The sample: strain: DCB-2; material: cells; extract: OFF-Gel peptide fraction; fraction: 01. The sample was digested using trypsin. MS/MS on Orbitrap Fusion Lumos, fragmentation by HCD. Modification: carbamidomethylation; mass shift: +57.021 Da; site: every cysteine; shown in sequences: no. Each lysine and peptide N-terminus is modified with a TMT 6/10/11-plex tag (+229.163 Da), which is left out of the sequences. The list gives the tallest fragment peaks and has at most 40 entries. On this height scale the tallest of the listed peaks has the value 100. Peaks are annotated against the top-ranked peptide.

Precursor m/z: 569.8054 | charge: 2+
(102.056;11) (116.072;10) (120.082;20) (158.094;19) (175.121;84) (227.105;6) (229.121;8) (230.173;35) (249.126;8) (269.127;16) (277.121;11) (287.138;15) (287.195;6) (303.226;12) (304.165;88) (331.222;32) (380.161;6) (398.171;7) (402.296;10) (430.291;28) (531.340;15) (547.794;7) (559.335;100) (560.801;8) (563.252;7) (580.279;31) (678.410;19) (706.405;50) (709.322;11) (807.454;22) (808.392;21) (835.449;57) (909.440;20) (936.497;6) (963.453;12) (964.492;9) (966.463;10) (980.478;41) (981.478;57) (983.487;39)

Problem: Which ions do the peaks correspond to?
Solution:
175.121  y1 +R
304.165  y2 +E
580.279  y4 +FE
808.392  y6 +ID
331.222  b1 +T
559.335  b3 +ID
706.405  b4 +F
835.449  b5 +E
964.492  b6 +E
158.094  y1-NH3
287.138  y2-NH3
563.252  y4-NH3
303.226  a1
531.340  a3
678.410  a4
807.454  a5
936.497  a6
560.801  parent-H2O(2+)
229.121  internal ID
249.126  internal FE-CO
277.121  internal FE
102.056  imm. E
120.082  imm. F
230.173  tag ion

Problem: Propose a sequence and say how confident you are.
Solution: TIDFEER, probability 0.98

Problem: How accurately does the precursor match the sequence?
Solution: Theoretical m/z 569.8007; mass error +8.2 ppm.

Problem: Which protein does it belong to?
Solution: Mycofactocin maturase MftC (Dhaf_3352, B8G2M0), residues 241 to 247.